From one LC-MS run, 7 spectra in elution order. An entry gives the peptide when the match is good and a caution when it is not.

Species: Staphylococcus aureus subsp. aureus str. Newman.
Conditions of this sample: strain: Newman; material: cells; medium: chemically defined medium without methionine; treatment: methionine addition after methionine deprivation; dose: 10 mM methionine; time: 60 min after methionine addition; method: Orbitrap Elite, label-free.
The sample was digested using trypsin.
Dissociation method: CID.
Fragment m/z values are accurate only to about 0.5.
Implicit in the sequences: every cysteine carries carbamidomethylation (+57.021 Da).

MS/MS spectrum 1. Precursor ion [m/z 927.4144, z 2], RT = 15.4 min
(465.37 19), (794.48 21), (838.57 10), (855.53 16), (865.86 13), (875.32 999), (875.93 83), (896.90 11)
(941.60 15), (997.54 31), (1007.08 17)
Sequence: not identified

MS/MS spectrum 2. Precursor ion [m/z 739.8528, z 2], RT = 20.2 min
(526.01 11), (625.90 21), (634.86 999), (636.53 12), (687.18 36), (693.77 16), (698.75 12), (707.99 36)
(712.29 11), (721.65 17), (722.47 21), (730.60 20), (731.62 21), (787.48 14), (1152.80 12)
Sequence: unassigned

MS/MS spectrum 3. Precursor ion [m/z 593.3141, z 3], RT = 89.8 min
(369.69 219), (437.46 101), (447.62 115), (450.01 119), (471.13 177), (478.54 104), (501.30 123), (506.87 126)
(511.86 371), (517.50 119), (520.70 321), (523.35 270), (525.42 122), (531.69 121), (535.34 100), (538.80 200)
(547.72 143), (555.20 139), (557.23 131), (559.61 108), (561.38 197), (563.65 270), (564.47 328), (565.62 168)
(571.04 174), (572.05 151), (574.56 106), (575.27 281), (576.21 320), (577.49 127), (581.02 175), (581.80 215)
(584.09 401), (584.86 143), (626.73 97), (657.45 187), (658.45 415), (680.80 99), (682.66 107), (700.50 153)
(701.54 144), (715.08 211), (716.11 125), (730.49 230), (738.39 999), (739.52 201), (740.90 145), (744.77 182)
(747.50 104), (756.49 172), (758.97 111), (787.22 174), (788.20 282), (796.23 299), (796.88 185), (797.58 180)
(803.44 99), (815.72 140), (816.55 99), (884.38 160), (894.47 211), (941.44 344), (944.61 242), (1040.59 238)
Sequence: unidentified

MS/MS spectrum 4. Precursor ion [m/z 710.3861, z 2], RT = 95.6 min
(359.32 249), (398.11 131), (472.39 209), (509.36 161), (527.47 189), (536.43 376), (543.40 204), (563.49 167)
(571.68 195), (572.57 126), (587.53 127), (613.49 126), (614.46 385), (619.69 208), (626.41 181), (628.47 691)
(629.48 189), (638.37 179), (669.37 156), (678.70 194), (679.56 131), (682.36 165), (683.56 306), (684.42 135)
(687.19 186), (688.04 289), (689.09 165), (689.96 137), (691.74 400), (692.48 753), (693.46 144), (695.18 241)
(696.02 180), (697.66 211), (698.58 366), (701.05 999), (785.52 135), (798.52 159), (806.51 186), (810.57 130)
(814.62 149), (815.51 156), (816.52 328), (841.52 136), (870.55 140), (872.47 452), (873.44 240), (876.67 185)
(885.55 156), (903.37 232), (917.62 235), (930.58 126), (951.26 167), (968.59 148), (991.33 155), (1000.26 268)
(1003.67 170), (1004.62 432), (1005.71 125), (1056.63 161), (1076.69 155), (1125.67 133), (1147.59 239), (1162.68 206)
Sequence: none found

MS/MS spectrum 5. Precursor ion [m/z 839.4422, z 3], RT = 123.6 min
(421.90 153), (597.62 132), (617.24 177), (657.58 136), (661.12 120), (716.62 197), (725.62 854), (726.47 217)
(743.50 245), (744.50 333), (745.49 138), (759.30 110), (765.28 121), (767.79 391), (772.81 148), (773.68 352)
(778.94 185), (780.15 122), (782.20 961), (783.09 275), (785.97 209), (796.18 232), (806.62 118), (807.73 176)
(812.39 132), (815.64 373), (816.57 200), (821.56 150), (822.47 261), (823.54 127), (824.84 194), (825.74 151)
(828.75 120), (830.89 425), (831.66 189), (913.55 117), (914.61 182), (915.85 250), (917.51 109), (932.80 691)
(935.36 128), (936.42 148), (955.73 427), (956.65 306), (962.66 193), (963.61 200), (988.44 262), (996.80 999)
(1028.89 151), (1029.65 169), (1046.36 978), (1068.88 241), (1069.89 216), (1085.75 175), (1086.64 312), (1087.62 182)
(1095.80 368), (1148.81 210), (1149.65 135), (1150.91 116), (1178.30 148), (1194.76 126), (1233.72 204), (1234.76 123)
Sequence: no peptide assigned

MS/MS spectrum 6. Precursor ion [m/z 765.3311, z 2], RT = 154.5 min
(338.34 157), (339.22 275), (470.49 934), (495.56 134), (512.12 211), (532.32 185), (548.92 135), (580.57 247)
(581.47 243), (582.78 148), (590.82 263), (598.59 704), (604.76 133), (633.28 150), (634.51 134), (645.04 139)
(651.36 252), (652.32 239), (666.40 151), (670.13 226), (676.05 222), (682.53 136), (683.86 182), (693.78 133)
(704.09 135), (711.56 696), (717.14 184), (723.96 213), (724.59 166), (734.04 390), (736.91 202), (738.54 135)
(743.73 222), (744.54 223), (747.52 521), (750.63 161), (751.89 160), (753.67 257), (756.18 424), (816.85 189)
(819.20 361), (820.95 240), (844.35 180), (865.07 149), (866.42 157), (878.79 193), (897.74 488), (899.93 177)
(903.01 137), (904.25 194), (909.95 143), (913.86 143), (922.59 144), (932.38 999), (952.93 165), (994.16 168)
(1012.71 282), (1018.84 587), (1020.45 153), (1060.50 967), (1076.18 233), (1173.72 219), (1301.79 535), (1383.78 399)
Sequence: no reliable match

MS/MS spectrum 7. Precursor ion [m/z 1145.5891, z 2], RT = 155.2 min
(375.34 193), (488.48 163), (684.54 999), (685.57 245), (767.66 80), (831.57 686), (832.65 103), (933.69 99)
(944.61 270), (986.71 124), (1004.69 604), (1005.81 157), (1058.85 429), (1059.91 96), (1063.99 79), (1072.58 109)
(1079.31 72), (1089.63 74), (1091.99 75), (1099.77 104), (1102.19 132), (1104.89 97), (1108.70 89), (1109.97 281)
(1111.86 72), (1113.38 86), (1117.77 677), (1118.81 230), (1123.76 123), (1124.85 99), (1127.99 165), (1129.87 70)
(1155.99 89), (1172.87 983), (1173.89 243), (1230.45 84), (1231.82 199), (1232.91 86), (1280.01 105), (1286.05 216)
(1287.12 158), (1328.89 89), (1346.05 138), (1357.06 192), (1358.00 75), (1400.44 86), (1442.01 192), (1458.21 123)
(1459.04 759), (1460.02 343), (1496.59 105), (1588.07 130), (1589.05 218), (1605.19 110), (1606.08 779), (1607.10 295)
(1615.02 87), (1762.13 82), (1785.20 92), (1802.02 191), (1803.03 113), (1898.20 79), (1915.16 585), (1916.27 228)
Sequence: DALEVFEEAINNIM(+15.99)PVLEVK at M+1
Confidence: fairly high
Monoisotopic mass: 2288.1610 Da
Backbone bonds with an ion: 11 of 19
Peaks accounted for: 684.54 (y6) | 1172.87 (y10) | 1606.08 (b14) | 1459.04 (b13) | 831.57 (y7) | 1117.77 (b10) | 1004.69 (b9) | 1915.16 (b17) | 1058.85 (y9) | 1460.02 (b13 13C) | 1607.10 (b14 13C) | 944.61 (y8) | 685.57 (y6 13C) | 1173.89 (y10 13C) | 1118.81 (b10 13C) | 1916.27 (b17 13C) | 1589.05 (b14-NH3) | 1286.05 (y11) | 1231.82 (b11) | 375.34 (y3) | 1442.01 (b13-NH3) | 1357.06 (y12) | 1802.02 (b16) | 488.48 (y4) | 1287.12 (y11 13C) | 1005.81 (b9 13C) | 1346.05 (b12) | 1588.07 (b14-H2O) | 986.71 (b9-H2O) | 1803.03 (b16 13C) | 1099.77 (b10-H2O) | 832.65 (y7 13C) | 933.69 (b8) | 1059.91 (y9 13C) | 1785.20 (b16-NH3) | 1328.89 (b12-NH3) | 1615.02 (y14) | 1232.91 (b11 13C) | 1762.13 (y15) | 1898.20 (b17-NH3) | 1358.00 (y12 13C) | 1089.63 (a10)